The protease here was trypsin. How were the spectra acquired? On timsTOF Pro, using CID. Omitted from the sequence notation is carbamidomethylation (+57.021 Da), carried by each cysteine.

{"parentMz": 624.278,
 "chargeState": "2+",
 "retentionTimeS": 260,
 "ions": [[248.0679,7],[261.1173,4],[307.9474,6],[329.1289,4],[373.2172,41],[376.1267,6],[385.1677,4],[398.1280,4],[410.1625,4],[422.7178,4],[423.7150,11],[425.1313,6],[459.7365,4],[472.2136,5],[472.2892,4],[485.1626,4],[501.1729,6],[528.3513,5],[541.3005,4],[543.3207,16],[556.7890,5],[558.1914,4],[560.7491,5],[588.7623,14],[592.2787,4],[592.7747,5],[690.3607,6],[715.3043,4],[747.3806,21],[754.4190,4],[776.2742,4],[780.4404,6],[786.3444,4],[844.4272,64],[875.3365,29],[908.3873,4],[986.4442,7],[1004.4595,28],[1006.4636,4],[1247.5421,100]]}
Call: GWCPGM[Oxidation]AVPTR (highly likely)
Elemental formula: C53H82N16O15S2; Monoisotopic mass: 1246.5587 Da; Backbone bonds with an ion: 7 of 10; Measured neutral mass: 1246.541 Da; Cleavage: one end was not made by the enzyme; Order not shown by the fragments: G1-W2, P9-R11
Marked peaks: 844.4272: y8, 373.2172: y3, 875.3365: b8, 1004.4595: y9, 747.3806: y7, 543.3207: y5, 986.4442: y9-18, 690.3607: y6, 422.7178: y8(2+), 472.2892: y4, 776.2742: b7